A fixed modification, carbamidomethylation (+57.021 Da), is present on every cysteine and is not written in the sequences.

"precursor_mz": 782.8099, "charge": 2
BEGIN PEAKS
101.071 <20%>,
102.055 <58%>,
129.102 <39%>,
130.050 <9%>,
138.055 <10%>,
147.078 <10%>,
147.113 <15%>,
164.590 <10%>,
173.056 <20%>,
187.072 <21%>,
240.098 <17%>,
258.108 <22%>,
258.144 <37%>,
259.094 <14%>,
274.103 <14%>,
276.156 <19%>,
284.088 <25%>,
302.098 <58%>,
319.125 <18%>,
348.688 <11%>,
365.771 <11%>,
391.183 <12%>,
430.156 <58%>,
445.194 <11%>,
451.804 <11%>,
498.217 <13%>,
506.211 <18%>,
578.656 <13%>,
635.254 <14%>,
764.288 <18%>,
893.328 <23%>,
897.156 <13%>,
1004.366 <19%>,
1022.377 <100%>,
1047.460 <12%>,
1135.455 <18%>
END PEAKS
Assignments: y1+ +K (147.113) | y2+ +E (276.156) | y3+ +D (391.183) | y4+ +D (506.211) | y5+ +E (635.254) | y6+ +E (764.288) | y7+ +Q[Deamidated] (893.328) | y8+ +E (1022.377) | y9+ +I (1135.455) | b2+ +DG (173.056) | b3+ +E (302.098) | b4+ +Q (430.156) | y1-H2O+ (129.102) | y2-H2O+ (258.144) | y8-H2O+ (1004.366) | b3-H2O+ (284.088) | a3+ (274.103) | internal GE (187.072) | internal EQ-H2O (240.098) | internal EQ (258.108) | internal EQ[Deamidated] (259.094) | imm Q (101.071) | imm E (102.055)
Hits:
  DGEQIEQ[Deamidated]EEDDEK (prob. 99%)
PTMs: deamidation on Q7 | Molecular formula: C61H93N15O33 | Explained intensity: 81% | Backbone bonds with an ion: 11 of 12 | Species: Homo sapiens | Precursor neutral mass: 1563.605 Da

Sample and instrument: The sample was obtained from Homo sapiens. Sample details: run type: fraction series; material: post-mortem brain tissue; clinical group: dementia; fraction: ERLIC fraction 24. The digest was prepared with trypsin. Fragmentation by HCD.